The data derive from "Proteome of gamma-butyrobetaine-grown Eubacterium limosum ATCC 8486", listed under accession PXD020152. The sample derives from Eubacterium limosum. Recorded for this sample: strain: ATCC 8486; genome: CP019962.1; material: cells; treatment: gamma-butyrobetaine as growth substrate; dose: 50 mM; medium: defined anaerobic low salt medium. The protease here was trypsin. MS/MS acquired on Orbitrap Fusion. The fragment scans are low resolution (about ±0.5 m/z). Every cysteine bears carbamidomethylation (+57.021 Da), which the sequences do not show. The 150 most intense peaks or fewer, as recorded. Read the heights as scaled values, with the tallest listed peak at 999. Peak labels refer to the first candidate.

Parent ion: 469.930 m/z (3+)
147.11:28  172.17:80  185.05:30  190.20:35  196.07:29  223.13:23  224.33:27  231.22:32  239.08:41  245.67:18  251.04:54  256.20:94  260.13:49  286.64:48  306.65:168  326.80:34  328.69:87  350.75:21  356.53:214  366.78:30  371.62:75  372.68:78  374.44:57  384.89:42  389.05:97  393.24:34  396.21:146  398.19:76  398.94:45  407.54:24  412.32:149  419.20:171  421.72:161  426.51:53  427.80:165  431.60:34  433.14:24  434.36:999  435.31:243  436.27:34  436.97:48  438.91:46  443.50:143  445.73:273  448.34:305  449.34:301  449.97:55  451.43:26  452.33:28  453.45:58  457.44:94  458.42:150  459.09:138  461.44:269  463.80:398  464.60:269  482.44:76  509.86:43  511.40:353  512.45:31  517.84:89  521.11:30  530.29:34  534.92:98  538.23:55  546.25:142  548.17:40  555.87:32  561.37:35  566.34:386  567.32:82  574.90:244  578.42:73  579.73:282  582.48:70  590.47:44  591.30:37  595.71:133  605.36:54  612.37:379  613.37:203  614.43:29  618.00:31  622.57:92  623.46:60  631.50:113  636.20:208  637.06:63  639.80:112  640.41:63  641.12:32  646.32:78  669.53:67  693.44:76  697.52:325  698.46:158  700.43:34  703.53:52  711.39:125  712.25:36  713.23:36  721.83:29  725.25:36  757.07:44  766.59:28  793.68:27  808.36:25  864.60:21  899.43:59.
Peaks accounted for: y1 147.11, y3 374.44, y4 511.40, y4(2+) 256.20, y5 612.37, y6 711.39, y6(2+) 356.53, y10(2+) 579.73, y11(2+) 636.20, b5 566.34, b6 697.52, b9(2+) 517.84, b10(2+) 574.90, b11(2+) 631.50, b11-H2O(2+) 622.57, y7(2+) or b11(3+) 421.72, y4 isotope 512.45, b5 isotope 567.32, y5 isotope 613.37, b6 isotope 698.46, y6 isotope 712.25
Top hit: HLTTLMVTHNLK (0.99)
Backbone bonds with an ion: 9 of 11
Order not shown by the fragments: T3-L5